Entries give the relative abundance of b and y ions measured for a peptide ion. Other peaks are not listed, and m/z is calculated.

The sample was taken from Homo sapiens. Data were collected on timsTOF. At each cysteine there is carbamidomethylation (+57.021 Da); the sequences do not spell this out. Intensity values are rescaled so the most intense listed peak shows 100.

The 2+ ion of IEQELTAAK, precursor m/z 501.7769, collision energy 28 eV
243.13 72 b2+
289.19 51 y3+
371.19 70 b3+
390.23 69 y4+
503.32 56 y5+
632.36 94 y6+
760.42 100 y7+
889.46 94 y8+

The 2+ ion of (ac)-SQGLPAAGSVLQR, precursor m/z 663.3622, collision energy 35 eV
315.13 42 b3+
428.21 30 b4+
515.33 34 y4+
659.38 50 y6+
730.42 31 y7+
801.46 53 y8+
898.51 100 y9+
1011.59 34 y10+
1068.62 49 y11+

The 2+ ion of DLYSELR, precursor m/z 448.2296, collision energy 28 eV
288.20 49 y2+
392.18 28 b3+
417.25 68 y3+
479.21 51 b4+
504.28 100 y4+
667.34 85 y5+

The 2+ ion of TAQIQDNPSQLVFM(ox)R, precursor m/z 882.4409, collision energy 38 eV
414.23 47 b4+
469.22 59 y3+
542.29 84 b5+
568.29 100 y4+
657.32 58 b6+
681.38 9 y5+
771.36 72 b7+
809.43 56 y6+
896.47 55 y7+
955.45 31 b9+
993.52 47 y8+
1083.51 9 b10+
1222.59 64 y10+
1350.65 90 y11+

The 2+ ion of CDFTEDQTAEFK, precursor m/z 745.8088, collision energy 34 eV
494.26 100 y4+
595.31 98 y5+
838.39 30 y7+
967.44 13 y8+
1068.48 52 y9+
1215.55 56 y10+
1330.58 48 y11+
1344.50 68 b11+

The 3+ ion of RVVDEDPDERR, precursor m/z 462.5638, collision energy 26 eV
230.63 34 y3++
336.67 87 y5++
406.20 30 b7++
458.71 25 y7++
460.26 3 y3+
470.27 23 b4+
575.29 17 y4+
599.31 27 b5+
714.34 100 b6+
926.42 42 b8+

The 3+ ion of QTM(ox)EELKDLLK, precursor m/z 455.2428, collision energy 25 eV
308.71 96 y5++
365.25 100 y6++
373.28 63 y3+
488.31 54 y4+
494.29 96 y8++
567.81 68 y9++
616.40 43 y5+
635.23 37 b5+
729.49 27 y6+
858.53 43 y7+
987.57 7 y8+

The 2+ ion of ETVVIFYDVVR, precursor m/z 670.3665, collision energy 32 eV
330.17 31 b3+
373.26 42 y3+
429.23 51 b4+
488.28 26 y4+
542.32 13 b5+
651.35 20 y5+
798.41 65 y6+
911.50 100 y7+
967.48 16 b8+
1010.57 19 y8+
1109.64 4 y9+

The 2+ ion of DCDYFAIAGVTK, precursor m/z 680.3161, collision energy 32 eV
276.06 36 b2+
347.23 40 y3+
391.09 44 b3+
404.25 29 y4+
475.29 23 y5+
554.16 45 b4+
588.37 24 y6+
659.41 100 y7+
701.22 25 b5+
772.26 36 b6+
806.48 92 y8+
969.54 20 y9+
1084.57 14 y10+

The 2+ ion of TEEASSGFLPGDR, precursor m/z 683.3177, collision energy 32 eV
360.14 20 b3+
431.18 43 b4+
444.22 100 y4+
518.21 45 b5+
557.30 39 y5+
605.24 43 b6+
704.37 66 y6+
761.39 59 y7+
809.33 61 b8+
848.43 34 y8+
922.42 66 b9+
935.46 64 y9+
1006.50 68 y10+
1135.54 39 y11+
1264.58 58 y12+